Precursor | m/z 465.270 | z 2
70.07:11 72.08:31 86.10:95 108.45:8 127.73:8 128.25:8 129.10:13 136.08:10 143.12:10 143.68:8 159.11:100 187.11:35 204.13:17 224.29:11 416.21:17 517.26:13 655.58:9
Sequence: SVLITPDGK, almost certain, 99%
Modified residues: none
Monoisotopic mass: 928.5229 Da
Matched intensity: 82%
Cleavages seen: 4 of 8
Protein match: Isocitrate dehydrogenase [NADP] (SMACR_06282, A0A8S8ZWI8)
Species: Sordaria macrospora
Peak assignments:
70.07 11 imm. P
72.08 31 imm. V
86.10 95 imm. L/I
108.45 8 n/a
127.73 8 n/a
128.25 8 n/a
129.10 13 y1-H2O
136.08 10 n/a
143.12 10 n/a
143.68 8 n/a
159.11 100 a2
187.11 35 b2
204.13 17 y2
224.29 11 n/a
416.21 17 y4
517.26 13 y5
655.58 9 n/a

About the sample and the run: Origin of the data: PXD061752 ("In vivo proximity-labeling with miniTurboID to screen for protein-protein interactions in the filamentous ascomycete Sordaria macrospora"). Sample: Sordaria macrospora. Mycelium grown 3 days in BMM, biotin pulse; lysis, Strep-Tactin affinity capture of biotinylated proteins, SDS-PAGE, in-gel trypsin digestion, C18 StageTips; nanoLC C18 on Q Exactive HF, data-dependent top10 HCD; MaxQuant LFQ. Sample conditions: material: mycelium, biotin affinity-enriched proteins; medium: Biomalt maize medium. Digestion enzyme: trypsin. The instrument was Q Exactive HF. The peak lists were processed by MaxQuant, which moves fragments of known charge to their 1+ m/z.